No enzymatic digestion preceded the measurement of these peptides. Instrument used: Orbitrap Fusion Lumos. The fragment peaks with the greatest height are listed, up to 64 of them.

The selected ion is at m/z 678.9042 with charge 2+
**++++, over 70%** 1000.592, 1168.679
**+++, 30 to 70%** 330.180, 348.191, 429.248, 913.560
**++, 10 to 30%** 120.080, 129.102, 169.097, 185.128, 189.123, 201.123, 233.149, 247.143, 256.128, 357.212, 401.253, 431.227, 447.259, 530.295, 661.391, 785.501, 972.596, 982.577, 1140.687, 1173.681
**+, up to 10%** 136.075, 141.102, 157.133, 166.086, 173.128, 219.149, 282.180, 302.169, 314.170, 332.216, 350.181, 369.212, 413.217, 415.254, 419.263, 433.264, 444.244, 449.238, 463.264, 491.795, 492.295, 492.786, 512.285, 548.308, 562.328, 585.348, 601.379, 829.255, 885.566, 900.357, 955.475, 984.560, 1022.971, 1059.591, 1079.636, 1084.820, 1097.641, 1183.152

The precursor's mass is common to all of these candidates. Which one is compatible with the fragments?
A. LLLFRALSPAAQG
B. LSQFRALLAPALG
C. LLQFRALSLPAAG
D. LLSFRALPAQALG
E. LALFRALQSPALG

E; LALFRALQSPALG.

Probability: 0.99
Annotated peaks:
1000.592	b9
1168.679	b11
913.560	b8
357.212	y4
1140.687	a11
982.577	b9-H2O
530.295	y10++
256.128	int SPA
785.501	b7
972.596	a9
189.123	y2
169.097	int PA
185.128	b2
120.080	imm F
1079.636	b10-H2O
157.133	a2
282.180	int PAL
1097.641	b10
601.379	b5
444.244	y5
369.212	int SPAL
491.795	b9-H2O++
885.566	a8
141.102	int PA-CO
1059.591	y10